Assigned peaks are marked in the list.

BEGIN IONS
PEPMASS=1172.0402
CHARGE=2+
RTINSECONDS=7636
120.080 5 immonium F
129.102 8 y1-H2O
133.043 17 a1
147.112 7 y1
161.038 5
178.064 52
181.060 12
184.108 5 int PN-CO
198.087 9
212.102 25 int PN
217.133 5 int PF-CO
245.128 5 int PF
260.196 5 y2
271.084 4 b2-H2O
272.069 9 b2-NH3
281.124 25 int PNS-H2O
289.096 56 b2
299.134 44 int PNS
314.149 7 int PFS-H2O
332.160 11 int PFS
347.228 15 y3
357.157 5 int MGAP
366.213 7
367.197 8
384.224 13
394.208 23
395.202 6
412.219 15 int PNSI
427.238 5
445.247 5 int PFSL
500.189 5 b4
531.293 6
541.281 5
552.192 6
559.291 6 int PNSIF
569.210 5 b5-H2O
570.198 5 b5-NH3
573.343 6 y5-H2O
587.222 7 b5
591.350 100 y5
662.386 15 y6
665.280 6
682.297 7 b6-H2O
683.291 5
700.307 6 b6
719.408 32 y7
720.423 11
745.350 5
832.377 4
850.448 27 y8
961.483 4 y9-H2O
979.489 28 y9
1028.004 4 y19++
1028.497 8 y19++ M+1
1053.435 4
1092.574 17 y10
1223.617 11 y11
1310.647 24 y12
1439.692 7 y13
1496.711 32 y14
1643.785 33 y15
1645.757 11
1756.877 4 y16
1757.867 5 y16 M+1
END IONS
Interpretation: C(cam)QPNSIFGESMIEMGAPFSLK
Match confidence: secure, 99%
Mods: carbamidomethylation on C1; Elemental formula: C102H159N25O32S3; Theoretical neutral mass: 2342.0745 Da; Bonds covered: 17 of 20; Protein: Prostaglandin G/H synthase 1 (Ptgs1, P22437); Residues: 514-534

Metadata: Sample source (organism): Mus musculus. Proteolysis was carried out with trypsin. Mass spectrometer: Orbitrap Exploris 480. Fragmentation method: HCD.